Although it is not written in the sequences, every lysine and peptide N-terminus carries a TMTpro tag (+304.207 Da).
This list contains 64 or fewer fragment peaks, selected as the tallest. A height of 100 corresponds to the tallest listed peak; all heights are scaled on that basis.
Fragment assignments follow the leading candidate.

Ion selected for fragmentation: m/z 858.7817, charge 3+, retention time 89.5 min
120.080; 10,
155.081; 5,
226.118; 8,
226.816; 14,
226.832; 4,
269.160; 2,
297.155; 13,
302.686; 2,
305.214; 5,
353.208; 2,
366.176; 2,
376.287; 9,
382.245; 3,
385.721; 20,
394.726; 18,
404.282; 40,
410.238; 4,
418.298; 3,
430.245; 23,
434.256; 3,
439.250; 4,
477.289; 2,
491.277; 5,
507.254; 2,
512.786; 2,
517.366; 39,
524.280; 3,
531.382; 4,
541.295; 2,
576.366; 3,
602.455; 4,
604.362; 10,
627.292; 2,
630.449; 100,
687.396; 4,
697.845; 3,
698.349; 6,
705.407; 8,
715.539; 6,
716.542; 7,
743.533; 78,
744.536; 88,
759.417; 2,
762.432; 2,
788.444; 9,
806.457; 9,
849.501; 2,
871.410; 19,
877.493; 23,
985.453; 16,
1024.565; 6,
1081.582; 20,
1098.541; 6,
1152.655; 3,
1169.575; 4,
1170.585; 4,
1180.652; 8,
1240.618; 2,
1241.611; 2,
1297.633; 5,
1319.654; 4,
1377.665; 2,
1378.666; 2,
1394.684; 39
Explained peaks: imm F = 120.080 | internal-PGA = 226.118 | internal-PGAA = 297.155 | tag ion = 305.214 | internal-PGAAI = 410.238 | b1 = 434.256 | b2 = 491.277 | internal-PGAAIN = 524.280 | a3 = 576.366 | b3 = 604.362 | y5 = 627.292 | b4-H2O = 687.396 | y13++ = 697.845 | b4 = 705.407 | b5-H2O = 788.444 | b5 = 806.457 | a6 = 849.501 | y7 = 871.410 | b6 = 877.493 | y8 = 985.453 | b7 = 1024.565 | b8 = 1081.582 | y9 = 1098.541 | a9 = 1152.655 | y10 = 1169.575 | y10 M+1 = 1170.585 | b9 = 1180.652 | y11 = 1240.618 | y11 M+1 = 1241.611 | y12 = 1297.633 | y13-NH3 = 1377.665 | y13-NH3 M+1 = 1378.666 | y13 = 1394.684
Call: EGITTAFGVPGAAINPFYSAMR (prob. 0.99)
Bond coverage: 16 of 21
Order not fixed by the main ion series: P16-F17, Y18-R22

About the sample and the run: Protein cleavage by trypsin. For these measurements the instrument was Orbitrap Fusion Lumos.